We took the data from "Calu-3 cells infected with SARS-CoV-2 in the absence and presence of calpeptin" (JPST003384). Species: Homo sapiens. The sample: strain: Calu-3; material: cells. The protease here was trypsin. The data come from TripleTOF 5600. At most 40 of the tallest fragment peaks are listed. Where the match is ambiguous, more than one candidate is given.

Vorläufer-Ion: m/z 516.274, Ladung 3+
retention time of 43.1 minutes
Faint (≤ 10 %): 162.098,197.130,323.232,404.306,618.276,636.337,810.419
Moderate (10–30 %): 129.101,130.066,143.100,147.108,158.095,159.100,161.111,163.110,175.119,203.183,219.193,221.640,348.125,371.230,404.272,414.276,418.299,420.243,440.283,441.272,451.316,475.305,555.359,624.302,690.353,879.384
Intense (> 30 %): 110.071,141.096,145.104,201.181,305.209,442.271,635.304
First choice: [iTRAQ8plex]-HIIEDPC[Methylthio]TLR, probability 0.99
Molecular formula: C59[13C]7H111N18[15N]O19S2; Calculated mass: 1545.7950 Da; Protein match: E3 ubiquitin-protein ligase HUWE1 (HUWE1, Q7Z6Z7); Protein's organism: Homo sapiens; Order taken from the database: E4-D5, P6-L9
Peak annotations: 110.071 immonium H, 158.095 y_1-NH3, 175.119 y_1, 221.640 b_1 2+, 414.276 a_1, 442.271 b_1, 555.359 b_2, 618.276 y_5-NH3, 635.304 y_5, 879.384 y_7